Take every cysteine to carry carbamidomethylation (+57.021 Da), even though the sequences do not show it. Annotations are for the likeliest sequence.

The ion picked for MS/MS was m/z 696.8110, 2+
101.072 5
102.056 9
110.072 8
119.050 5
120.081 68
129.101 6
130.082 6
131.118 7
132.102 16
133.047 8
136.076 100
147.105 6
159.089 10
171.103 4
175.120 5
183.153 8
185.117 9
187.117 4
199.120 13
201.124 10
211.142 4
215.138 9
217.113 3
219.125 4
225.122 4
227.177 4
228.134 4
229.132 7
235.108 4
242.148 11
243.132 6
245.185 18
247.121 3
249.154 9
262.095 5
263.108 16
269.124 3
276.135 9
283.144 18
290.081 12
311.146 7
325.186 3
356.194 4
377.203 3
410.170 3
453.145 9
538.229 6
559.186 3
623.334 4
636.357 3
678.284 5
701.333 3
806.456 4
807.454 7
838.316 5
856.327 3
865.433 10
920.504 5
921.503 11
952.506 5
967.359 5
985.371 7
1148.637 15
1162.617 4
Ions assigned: y1 +L at 132.10, y2 +L at 245.19, b3 +FDF at 410.17, b4 +Q at 538.23, b7 +GTC at 856.33, b8 +E at 985.37, y2-H2O at 227.18, b6-H2O at 678.28, b7-H2O at 838.32, b8-H2O at 967.36, a2 at 235.11, FQ internal at 276.14, CE internal at 290.08, CEY internal at 453.15, Imm-Q at 101.07, Imm-E at 102.06, Imm-F at 120.08, Imm-Y at 136.08
Interpretation: FDFQGTCEYLL
Confidence: 90%
Modified residues: only the fixed ones
Formula: C64H89N13O20S
Intensity explained: 48%
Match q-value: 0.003
From protein: IgGFc-binding protein (FCGBP, Q9Y6R7)
Protein's organism: Homo sapiens
Neutral mass: 1391.607 Da
Specificity: one end was not made by the enzyme
Order not fixed by the main ion series: F1-F3, G5-C7

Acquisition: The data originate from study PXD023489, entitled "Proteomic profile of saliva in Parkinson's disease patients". Organism: Homo sapiens. Sample details: material: saliva. Proteolytic enzyme: trypsin. The spectra were recorded on Q Exactive.